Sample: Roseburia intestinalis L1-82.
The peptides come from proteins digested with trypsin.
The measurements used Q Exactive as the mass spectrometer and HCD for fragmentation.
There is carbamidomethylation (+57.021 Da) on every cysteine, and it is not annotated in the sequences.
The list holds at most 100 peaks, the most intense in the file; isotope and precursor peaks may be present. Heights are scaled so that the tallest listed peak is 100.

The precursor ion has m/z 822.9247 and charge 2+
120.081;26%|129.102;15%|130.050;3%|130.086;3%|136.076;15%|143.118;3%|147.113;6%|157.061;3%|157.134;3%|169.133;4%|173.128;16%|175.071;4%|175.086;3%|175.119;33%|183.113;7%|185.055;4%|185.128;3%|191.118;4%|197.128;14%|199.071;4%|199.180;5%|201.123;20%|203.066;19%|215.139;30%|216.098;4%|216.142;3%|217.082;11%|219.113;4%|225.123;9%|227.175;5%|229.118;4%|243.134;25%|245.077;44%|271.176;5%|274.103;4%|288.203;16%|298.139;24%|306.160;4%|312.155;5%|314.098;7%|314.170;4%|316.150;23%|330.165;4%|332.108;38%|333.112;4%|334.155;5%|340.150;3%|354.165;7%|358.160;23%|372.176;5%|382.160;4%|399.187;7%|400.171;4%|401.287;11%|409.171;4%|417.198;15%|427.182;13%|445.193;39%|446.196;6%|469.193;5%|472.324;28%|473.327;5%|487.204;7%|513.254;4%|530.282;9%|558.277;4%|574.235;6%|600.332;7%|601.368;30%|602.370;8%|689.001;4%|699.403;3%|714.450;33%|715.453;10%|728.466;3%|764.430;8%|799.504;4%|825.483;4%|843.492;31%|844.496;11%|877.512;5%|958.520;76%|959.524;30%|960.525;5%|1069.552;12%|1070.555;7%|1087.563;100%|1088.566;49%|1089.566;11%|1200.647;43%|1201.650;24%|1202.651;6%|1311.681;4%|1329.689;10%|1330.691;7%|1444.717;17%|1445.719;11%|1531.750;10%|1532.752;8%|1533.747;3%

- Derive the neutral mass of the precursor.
  Taking the proton mass 1.00728 off the m/z and then multiplying by 2 gives 1643.835 Da.

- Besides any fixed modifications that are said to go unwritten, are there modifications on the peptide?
  No modifications to list.

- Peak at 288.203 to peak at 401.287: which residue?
  Difference 113.084, in line with leucine or isoleucine (L/I) (residue mass 113.084).

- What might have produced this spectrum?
  LSDELEDEIEALIR
P(correct): 99%

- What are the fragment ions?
  175.119 y1, 288.203 y2, 401.287 y3, 472.324 y4, 601.368 y5, 714.450 y6, 843.492 y7, 958.520 y8, 1087.563 y9, 1200.647 y10, 1329.689 y11, 1444.717 y12, 1531.750 y13, 201.123 b2, 316.150 b3, 445.193 b4, 558.277 b5, 271.176 y2-NH3, 825.483 y7-H2O, 1069.552 y9-H2O, 1311.681 y11-H2O, 183.113 b2-H2O, 298.139 b3-H2O, 427.182 b4-H2O, 173.128 a2, 417.198 a4, 530.282 a5, 157.134 internal-AL-CO, 175.071 internal-SD-CO, 185.055 internal-SD-H2O, 185.128 internal-AL, 199.180 internal-LI-CO, 203.066 internal-SD, 215.139 internal-EL-CO, 217.082 internal-DE-CO, 225.123 internal-EL-H2O, 227.175 internal-LI, 243.134 internal-EL, 245.077 internal-DE, 314.098 internal-SDE-H2O, 314.170 internal-IEA, 332.108 internal-SDE, 340.150 internal-DEL-H2O, 354.165 internal-ELE-H2O, 358.160 internal-DEL, 372.176 internal-ELE, 487.204 internal-DELE, 216.142 internal-EL-CO 13C, 333.112 internal-SDE 13C, 446.196 b4 13C, 473.327 y4 13C, 602.370 y5 13C, 715.453 y6 13C, 844.496 y7 13C, 959.524 y8 13C, 960.525 y8 13C2, 1070.555 y9-H2O 13C, 1088.566 y9 13C, 1089.566 y9 13C2, 1201.650 y10 13C, 1202.651 y10 13C2, 1330.691 y11 13C, 1445.719 y12 13C, 1532.752 y13 13C, 1533.747 y13 13C2